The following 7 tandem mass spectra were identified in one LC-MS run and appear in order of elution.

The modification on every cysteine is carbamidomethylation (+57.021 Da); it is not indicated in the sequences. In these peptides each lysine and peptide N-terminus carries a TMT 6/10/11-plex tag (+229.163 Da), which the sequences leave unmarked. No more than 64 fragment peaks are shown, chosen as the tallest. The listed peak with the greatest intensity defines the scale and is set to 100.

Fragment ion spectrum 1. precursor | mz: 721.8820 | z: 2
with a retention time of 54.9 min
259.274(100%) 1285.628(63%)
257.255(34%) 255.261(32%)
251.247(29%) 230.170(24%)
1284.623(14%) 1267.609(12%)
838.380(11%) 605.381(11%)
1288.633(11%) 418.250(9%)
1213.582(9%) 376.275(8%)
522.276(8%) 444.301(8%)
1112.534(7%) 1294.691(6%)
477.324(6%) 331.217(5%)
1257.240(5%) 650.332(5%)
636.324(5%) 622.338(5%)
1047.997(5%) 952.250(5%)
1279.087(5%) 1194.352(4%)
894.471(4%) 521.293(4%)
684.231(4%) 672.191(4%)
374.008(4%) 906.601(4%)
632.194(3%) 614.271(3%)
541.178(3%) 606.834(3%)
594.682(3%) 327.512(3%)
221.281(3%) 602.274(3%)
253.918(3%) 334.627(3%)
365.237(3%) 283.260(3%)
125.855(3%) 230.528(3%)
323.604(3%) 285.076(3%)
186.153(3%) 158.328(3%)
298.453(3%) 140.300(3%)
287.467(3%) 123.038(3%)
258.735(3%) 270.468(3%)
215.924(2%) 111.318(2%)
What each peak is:
- y1 +K, 376.28
- y2 +T, 477.32
- y4 +GA, 605.38
- y7 +SSD, 894.47
- y9 +SM, 1112.53
- b1 +T, 331.22
- b2 +S, 418.25
- b4 +MS, 636.32
- b6 +SD, 838.38
- a3, 521.29
- cleaved tag, 230.17
Proposed peptides:
1. TSMSSDGATK [probable, 90%]
Chemical formula: C53[13C]8H105N13[15N]2O22S
Calculated monoisotopic mass: 1441.7488 Da
Protein match: BTB/POZ domain-containing protein 3/6 (MGAL_10B055409, A0A8B6BUM8)

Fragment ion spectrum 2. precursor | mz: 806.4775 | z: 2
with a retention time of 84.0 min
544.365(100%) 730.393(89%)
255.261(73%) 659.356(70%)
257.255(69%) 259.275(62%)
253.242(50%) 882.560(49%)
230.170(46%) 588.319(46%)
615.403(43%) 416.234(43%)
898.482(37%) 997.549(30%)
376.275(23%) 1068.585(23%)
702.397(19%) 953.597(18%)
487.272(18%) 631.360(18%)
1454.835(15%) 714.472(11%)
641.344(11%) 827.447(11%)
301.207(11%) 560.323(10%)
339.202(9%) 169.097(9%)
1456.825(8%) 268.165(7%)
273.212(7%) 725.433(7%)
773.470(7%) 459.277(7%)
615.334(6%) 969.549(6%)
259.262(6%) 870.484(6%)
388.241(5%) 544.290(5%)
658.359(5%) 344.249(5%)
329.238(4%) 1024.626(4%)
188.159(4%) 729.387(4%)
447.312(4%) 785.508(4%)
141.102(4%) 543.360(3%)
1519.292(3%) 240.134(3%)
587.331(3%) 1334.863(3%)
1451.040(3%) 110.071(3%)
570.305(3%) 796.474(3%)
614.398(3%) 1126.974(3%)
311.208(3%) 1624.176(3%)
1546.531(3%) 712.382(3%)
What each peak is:
- y1 +K, 376.28
- y2 +A, 447.31
- y3 +P, 544.37
- y4 +A, 615.40
- y5 +V, 714.47
- y6 +A, 785.51
- y7 +P, 882.56
- y8 +A, 953.60
- y9 +A, 1024.63
- b1 +A, 301.21
- b2 +D, 416.23
- b3 +A, 487.27
- b4 +T, 588.32
- b5 +A, 659.36
- b6 +A, 730.39
- b7 +P, 827.45
- b8 +A, 898.48
- b9 +V, 997.55
- b10 +A, 1068.59
- b4-H2O, 570.31
- b5-H2O, 641.34
- b6-H2O, 712.38
- a1, 273.21
- a2, 388.24
- a3, 459.28
- a4, 560.32
- a5, 631.36
- a6, 702.40
- a8, 870.48
- internal AP-CO, 141.10
- internal AP, 169.10
- internal AAP, 240.13
- internal PAV, 268.17
- internal APAV, 339.20
- cleaved tag, 230.17
Proposed peptides:
1. ADATAAPAVAPAK [secure, 99%]
Chemical formula: C66[13C]8H124N16[15N]2O21
Calculated monoisotopic mass: 1610.9398 Da

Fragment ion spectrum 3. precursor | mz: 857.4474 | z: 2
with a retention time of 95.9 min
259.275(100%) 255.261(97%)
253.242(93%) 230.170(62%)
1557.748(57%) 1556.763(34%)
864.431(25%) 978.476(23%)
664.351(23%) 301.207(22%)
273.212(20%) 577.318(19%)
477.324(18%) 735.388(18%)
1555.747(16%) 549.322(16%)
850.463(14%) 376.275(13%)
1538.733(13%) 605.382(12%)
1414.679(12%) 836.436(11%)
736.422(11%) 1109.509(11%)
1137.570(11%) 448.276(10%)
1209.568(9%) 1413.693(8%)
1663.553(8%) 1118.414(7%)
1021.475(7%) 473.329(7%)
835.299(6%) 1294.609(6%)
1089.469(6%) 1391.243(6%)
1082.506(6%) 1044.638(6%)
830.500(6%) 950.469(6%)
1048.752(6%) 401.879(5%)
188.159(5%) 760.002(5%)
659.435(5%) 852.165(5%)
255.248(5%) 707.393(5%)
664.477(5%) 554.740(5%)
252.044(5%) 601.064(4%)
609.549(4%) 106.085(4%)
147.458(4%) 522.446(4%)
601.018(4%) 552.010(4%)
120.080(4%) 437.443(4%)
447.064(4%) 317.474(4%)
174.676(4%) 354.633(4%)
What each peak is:
- y1 +K, 376.28
- y2 +T, 477.32
- y3 +Q, 605.38
- y4 +M, 736.42
- y5 +N, 850.46
- y8 +SAE, 1137.57
- y10 +FE, 1413.69
- b1 +A, 301.21
- b2 +F, 448.28
- b3 +E, 577.32
- b4 +S, 664.35
- b5 +A, 735.39
- b6 +E, 864.43
- b7 +N, 978.48
- b8 +M, 1109.51
- a1, 273.21
- a3, 549.32
- a5, 707.39
- a6, 836.44
- immonium F, 120.08
- cleaved tag, 230.17
Proposed peptides:
1. AFESAENMQTK [secure, 99%]
Chemical formula: C68[13C]8H122N16[15N]2O24S
Calculated monoisotopic mass: 1712.8809 Da
Protein match: Glutathione S-transferase (MGAL_10B042875, A0A8B6BDZ8)

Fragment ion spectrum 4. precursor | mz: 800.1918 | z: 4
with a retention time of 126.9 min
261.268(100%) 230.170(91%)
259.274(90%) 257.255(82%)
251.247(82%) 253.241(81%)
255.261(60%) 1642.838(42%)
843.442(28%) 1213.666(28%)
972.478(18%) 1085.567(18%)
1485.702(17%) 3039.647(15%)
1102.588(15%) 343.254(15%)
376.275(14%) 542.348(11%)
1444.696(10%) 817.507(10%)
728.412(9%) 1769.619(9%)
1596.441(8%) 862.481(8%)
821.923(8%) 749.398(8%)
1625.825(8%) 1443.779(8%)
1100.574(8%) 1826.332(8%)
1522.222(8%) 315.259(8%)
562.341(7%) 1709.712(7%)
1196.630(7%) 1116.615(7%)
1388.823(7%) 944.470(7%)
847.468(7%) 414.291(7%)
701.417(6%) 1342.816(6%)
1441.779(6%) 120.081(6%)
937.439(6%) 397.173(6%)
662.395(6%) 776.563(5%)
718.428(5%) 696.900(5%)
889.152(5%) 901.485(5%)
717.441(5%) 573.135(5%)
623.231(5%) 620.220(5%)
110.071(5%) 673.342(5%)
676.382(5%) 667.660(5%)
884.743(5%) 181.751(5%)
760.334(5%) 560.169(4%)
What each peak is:
- y1 +K, 376.28
- y3 +GE, 562.34
- y5 +VR, 817.51
- y8 +PSD, 1116.62
- y9 +P, 1213.67
- y13, 1642.84
- y13++, 821.92
- b1 +I, 343.25
- b2 +A, 414.29
- b3 +Q, 542.35
- b5 +AD, 728.41
- b6 +D, 843.44
- b7 +E, 972.48
- b8 +L, 1085.57
- y4-NH3, 701.42
- y13-NH3, 1625.83
- a1, 315.26
- internal PPSD, 397.17
- cleaved tag, 230.17
Proposed peptides:
1. IAQADDELKLPMSNPPSDVRGEK [secure, 99%]
Chemical formula: C130[13C]12H236N33[15N]3O44S
Calculated monoisotopic mass: 3196.7370 Da
Protein match: MAGUK p55 subfamily member 6 (MGAL_10B005294, A0A8B6DCW7)

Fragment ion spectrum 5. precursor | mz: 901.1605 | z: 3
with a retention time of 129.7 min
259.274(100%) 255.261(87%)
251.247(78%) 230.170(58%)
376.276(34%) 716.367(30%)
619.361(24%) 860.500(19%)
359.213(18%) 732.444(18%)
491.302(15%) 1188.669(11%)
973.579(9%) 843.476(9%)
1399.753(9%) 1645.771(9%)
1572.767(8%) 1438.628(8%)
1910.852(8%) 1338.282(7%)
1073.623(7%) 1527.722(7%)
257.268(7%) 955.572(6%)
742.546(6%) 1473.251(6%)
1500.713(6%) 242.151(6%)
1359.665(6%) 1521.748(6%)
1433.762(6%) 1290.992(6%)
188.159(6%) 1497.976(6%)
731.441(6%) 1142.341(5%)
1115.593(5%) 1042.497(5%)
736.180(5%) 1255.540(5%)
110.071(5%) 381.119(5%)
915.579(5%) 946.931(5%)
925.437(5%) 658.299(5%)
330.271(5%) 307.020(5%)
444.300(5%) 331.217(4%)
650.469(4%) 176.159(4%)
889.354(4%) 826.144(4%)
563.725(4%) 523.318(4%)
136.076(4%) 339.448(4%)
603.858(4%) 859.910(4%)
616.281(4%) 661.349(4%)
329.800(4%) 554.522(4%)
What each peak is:
- y1 +K, 376.28
- y2 +D, 491.30
- y3 +Q, 619.36
- y4 +I, 732.44
- y5 +Q, 860.50
- y6 +L, 973.58
- y8 +NT, 1188.67
- y14++, 1115.59
- b1 +E, 359.21
- b4 +LED, 716.37
- b5 +K, 1073.62
- b7 +YY, 1399.75
- y5-NH3, 843.48
- y6-H2O, 955.57
- a1, 331.22
- a2, 444.30
- immonium Y, 136.08
- cleaved tag, 230.17
Proposed peptides:
1. ELEDKYYNNTLQIQDK [secure, 99%]
Chemical formula: C112[13C]12H196N25[15N]3O38
Calculated monoisotopic mass: 2700.4579 Da
Protein match: Uncharacterized protein (MGAL_10B076897, A0A8B6DI09)

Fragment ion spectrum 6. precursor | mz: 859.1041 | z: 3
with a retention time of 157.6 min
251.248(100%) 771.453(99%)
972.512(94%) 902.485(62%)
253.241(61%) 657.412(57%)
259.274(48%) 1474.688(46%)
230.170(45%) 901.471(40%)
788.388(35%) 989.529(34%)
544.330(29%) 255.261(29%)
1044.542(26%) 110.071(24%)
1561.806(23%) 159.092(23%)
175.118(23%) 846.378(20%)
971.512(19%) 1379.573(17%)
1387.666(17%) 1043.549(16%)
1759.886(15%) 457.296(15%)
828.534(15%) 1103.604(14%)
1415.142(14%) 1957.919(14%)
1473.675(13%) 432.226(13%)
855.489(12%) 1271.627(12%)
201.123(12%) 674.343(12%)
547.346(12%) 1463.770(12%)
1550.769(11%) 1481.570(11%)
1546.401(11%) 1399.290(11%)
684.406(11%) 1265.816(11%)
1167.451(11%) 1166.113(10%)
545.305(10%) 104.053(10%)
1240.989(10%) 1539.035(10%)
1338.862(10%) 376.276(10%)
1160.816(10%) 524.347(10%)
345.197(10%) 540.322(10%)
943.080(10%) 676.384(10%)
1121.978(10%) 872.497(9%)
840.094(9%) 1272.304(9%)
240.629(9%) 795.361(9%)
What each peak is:
- y1 +R, 175.12
- y3 +QE, 432.23
- y4 +L, 545.31
- y5 +E, 674.34
- y6 +N, 788.39
- y7 +L, 901.47
- y8 +A, 972.51
- y9 +A, 1043.55
- y11 +NN, 1271.63
- y13 +SD, 1473.68
- b2 +VQ, 457.30
- b3 +S, 544.33
- b4 +L, 657.41
- b5 +N, 771.45
- b6 +M, 902.49
- b7 +S, 989.53
- b7-H2O, 971.51
- internal SL, 201.12
- immonium M, 104.05
- cleaved tag, 230.17
Proposed peptides:
1. VQSLNMSLSDNNAALNELQER [secure, 99%]
Chemical formula: C103[13C]4H180N31[15N]O39S
Calculated monoisotopic mass: 2574.2911 Da
Protein match: Rootletin (MGAL_10B000947, A0A8B6DRF6)

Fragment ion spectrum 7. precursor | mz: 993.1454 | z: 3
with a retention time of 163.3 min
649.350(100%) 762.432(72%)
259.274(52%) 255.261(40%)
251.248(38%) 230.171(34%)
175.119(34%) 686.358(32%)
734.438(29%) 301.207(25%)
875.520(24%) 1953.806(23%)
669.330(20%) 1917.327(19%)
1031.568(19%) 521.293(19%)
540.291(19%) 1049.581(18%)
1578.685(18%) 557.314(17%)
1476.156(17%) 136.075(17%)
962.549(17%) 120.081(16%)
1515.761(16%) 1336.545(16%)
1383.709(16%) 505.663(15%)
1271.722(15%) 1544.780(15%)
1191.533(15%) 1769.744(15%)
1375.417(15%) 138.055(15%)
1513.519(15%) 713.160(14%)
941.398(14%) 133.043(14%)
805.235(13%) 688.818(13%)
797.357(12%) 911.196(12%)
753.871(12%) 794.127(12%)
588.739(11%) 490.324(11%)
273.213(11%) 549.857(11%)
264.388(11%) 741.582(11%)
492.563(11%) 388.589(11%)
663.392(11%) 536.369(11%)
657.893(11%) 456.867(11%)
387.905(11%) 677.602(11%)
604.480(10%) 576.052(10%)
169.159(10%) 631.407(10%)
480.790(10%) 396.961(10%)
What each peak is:
- y1 +R, 175.12
- y4 +PER, 557.31
- y5 +E, 686.36
- b1 +A, 301.21
- b3 +YG, 521.29
- b5 +AG, 649.35
- b6 +I, 762.43
- b7 +L, 875.52
- b8 +S, 962.55
- b9 +S, 1049.58
- y4-NH3, 540.29
- y5-NH3, 669.33
- y12-NH3, 1578.69
- b9-H2O, 1031.57
- a1, 273.21
- a6, 734.44
- immonium F, 120.08
- immonium C(cam), 133.04
- immonium Y, 136.08
- cleaved tag, 230.17
Proposed peptides:
1. AYGAGILSSFGEIEYCQTDEPERR [probable, 90%]
Chemical formula: C126[13C]4H198N33[15N]O44S
Calculated monoisotopic mass: 2976.4126 Da
Protein match: phenylalanine 4-monooxygenase (MGAL_10B034355, A0A8B6G0G5)

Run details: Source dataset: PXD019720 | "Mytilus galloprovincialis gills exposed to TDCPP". Sample organism: Mytilus galloprovincialis. Conditions of this sample: run type: fraction series; material: gills; mixed conditions: control, solvent control (acetone) and TDCPP 10 µg/L at 7 and 28 days; extract: high pH reversed-phase peptide fraction; fraction: fraction 4. Proteins were digested with trypsin. Recorded on LTQ Orbitrap Elite.